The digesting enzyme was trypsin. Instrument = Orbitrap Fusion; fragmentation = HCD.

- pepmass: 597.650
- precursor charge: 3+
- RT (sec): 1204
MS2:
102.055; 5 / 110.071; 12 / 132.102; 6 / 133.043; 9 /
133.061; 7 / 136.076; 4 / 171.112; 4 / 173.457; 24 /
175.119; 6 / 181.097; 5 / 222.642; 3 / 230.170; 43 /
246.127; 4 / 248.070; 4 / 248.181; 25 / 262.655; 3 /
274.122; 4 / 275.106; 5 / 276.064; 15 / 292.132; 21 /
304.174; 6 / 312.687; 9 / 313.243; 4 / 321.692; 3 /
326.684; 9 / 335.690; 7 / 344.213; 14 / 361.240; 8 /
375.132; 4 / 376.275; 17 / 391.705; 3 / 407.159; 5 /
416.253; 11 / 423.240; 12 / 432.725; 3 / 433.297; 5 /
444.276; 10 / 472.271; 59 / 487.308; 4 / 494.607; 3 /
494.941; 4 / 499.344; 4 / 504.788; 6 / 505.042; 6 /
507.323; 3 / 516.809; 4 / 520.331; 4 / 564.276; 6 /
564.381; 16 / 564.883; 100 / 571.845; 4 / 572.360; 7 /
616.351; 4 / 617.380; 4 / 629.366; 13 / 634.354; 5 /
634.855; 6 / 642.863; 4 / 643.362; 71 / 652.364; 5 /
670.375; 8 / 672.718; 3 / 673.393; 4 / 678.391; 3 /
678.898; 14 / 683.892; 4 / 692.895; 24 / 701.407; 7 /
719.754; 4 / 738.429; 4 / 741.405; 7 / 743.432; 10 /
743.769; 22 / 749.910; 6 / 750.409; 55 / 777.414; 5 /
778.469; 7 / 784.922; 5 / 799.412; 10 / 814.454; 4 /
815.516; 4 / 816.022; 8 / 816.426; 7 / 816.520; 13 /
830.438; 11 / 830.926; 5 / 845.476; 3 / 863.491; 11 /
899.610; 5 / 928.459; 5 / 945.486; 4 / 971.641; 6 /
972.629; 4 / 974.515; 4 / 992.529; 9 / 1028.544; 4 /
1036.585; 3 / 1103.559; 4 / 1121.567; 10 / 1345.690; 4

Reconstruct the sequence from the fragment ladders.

The precursor sits at m/z 597.650 with charge 3+, so the neutral mass is 1789.928 Da.

Stepping through the y ions from the C-terminus, beginning from water plus a proton (19.018):
y1 132.102: +113.084 = L/I
y2 292.132: +160.030 = C(+57.02)
y3 407.159: +115.027 = D
y5 863.491: +456.332 = a gap that fits K(+229.16) + V (order open)
y6 992.529: +129.038 = E
y7 1121.567: +129.038 = E
MH+ - last y ion: 669.37 = a stretch of undetermined residues

b-ion series, N-terminus onward, starting at 1.007 (a proton):
b1 344.213: +343.206 = N with the terminal +229.16
b2 472.271: +128.058 = Q
b4 670.375: +198.104 = a gap that fits P + T (order open)
b5 799.412: +129.037 = E
b6 928.459: +129.047 = E

Partial sequence: [TMT6plex]-NQ<198.104>EE<456.332>DC[Carbamidomethyl]L. L = Leu or Ile.

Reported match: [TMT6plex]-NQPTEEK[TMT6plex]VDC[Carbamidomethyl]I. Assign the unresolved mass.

PT weighs 198.100, for the gap of 198.104.
K[TMT6plex]V weighs 456.326, for the gap of 456.332.
The whole peptide comes to 1789.929 Da, against 1789.928 measured.

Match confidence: very strong
Fragment ions: b7++ = 643.36 | b2+ = 472.27 | b9++ = 750.41 | intact tag = 230.17 | b8++ = 692.90 | y2+ = 292.13 | b1+ = 344.21 | y5-H2O++ = 423.24 | y5+ = 863.49 | b5+ = 799.41 | y7+ = 1121.57 | a2+ = 444.28 | y6+ = 992.53 | immonium C(cam) = 133.04 | b4+ = 670.38 | b9-H2O++ = 741.41 | internal K[TMT6plex]VD = 572.36 | internal EK[TMT6plex]VD = 701.41 | b7-H2O++ M+1 = 634.86 | y1+ = 132.10 | y3+ = 407.16 | immonium E = 102.06 | b7-H2O++ = 634.35 | b6+ = 928.46 | b4-H2O+ = 652.36 | y6-H2O+ = 974.52 | internal VDC[Carbamidomethyl] = 375.13 | y2-H2O+ = 274.12 | internal PTEEK[TMT6plex] = 814.45 | internal EEK[TMT6plex] = 616.35 | y7-H2O+ = 1103.56 | b8-H2O++ = 683.89 | y5-H2O+ = 845.48